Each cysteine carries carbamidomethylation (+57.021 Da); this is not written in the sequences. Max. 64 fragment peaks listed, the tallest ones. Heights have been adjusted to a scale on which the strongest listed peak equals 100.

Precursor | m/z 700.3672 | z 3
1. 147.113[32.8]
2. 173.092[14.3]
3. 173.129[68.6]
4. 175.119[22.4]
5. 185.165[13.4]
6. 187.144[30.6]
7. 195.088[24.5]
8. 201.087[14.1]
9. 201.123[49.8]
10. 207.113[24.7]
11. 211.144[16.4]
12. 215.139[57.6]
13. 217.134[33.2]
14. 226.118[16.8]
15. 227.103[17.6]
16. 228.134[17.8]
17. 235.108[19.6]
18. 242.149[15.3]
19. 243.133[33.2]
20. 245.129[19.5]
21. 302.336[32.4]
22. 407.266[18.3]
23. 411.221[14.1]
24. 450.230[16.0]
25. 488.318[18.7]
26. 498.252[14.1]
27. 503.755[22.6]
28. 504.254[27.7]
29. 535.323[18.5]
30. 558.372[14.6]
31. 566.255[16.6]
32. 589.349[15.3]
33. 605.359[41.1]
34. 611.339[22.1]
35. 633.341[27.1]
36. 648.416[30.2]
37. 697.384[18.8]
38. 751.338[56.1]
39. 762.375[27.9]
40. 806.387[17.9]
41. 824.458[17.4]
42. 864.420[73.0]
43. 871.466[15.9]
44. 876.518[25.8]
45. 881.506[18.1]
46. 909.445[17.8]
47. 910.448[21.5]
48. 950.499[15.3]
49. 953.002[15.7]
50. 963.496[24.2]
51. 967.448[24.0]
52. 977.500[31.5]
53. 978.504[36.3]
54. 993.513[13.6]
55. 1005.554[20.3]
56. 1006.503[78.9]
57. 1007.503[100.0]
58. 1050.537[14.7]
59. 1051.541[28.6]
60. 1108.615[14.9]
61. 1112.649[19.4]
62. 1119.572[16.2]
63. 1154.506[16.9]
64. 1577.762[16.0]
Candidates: {"ITGLHPDTQMEDIIQFLK": "very strong"}
Mods: none
Calculated mass: 2098.0769 Da
Bonds covered: 10 of 17
Labelled peaks:
y1: 147.113
a2: 187.144
b2: 215.139
y3: 407.266
y4: 535.323
y5: 648.416
y7: 876.518
b9: 963.496
y17++: 993.513
y8: 1005.554
y9-NH3: 1119.572
y13: 1577.762
Further peaks fit a co-eluting peptide: GHEEIANLLLPFEGGMQLK, charge 3, m/z 699.37; its peaks: b2 195.088, b5 566.255, y6 633.341, b7 751.338, b8 864.420, y8 909.445, b9 977.500, y9 1006.503

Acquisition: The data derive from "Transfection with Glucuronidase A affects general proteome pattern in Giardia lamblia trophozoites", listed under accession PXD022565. This sample is of Giardia duodenalis assemblage B origin. Conditions of this sample: strain: WBC6; material: trophozoites; genotype: wild type (untransfected); medium: modified TYI-S-33. Digestion: trypsin. Instrument: Q Exactive HF; fragmentation: HCD.